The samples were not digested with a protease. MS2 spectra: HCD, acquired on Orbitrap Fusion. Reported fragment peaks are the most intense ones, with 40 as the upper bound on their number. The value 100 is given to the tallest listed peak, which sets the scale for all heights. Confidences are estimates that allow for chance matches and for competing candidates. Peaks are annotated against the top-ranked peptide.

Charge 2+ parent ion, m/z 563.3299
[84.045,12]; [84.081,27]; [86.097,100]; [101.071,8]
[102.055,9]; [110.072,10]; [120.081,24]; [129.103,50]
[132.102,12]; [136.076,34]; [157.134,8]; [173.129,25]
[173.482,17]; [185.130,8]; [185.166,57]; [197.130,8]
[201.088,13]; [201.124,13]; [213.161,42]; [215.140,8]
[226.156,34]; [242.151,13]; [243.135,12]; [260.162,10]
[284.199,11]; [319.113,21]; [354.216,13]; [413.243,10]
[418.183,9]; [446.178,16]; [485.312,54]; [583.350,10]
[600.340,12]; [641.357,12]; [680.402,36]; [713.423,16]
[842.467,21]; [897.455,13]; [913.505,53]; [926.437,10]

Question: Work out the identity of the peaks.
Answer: y1 (132.102) | y2 (260.162) | y4 (485.312) | y5 (600.340) | y6 (713.423) | y7 (842.467) | y8 (913.505) | b2 (213.161) | b3 (284.199) | b4 (413.243) | b6 (641.357) | y2-H2O (242.151) | y2-NH3 (243.135) | a2 (185.166) | int LA-CO (157.134) | int LA (185.130) | int AE (201.088) | int PK (226.156) | int PKQ (354.216) | imm. E-H2O (84.045) | imm. K-NH3 (84.081) | imm. L/I (86.097) | imm. Q (101.071) | imm. E (102.055)

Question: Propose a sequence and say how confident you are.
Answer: VLAEIDPKQL
Reliability: 99%

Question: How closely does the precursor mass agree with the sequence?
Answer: Theory gives m/z 563.3293; the error is then +1.0 ppm.

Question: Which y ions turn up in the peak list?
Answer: y1, y2, y4, y5, y6, y7 and y8.

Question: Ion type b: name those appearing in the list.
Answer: b2, b3, b4 and b6.

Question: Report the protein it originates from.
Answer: Intraflagellar transport protein 81 homolog (IFT81, Q8WYA0), residues 41 to 50.